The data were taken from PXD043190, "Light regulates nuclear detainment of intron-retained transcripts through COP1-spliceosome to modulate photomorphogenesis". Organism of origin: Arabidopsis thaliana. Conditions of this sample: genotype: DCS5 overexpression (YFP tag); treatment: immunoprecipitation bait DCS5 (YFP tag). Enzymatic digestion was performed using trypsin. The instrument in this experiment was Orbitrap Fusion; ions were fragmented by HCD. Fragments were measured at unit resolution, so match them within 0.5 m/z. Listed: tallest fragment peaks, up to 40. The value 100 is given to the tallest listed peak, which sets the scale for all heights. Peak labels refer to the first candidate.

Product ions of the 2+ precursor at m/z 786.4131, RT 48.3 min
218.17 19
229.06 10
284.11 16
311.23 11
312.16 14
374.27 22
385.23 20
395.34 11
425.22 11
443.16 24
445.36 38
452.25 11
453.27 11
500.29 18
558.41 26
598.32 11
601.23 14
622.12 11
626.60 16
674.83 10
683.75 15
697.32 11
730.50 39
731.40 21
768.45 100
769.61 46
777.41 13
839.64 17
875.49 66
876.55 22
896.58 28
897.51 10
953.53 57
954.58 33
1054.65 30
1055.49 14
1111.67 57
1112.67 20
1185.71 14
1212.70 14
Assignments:
y2+: 218.17
y4+: 374.27
y5+: 445.36
y6+: 558.41
y8+: 768.45
y9+: 839.64
y10+: 896.58
y11+: 953.53
y12+: 1054.65
y13+: 1111.67
y14+: 1212.70
b3-NH3+: 229.06
b6-H2O+: 443.16
b7-H2O+: 500.29
b8-H2O+: 601.23
precursor-H2O++: 777.41
y8+ 13C: 769.61
y10+ 13C: 897.51
y11+ 13C: 954.58
y12+ 13C: 1055.49
y13+ 13C: 1112.67
Peptide matches:
1) GMGGGTGTGGAPIIAGVAK (prob. 0.99)
Modifications: none | Monoisotopic mass: 1570.8137 Da | Mass error: -1.3 ppm | Bonds covered: 11 of 18 | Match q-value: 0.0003 | Neutral mass: 1570.812 Da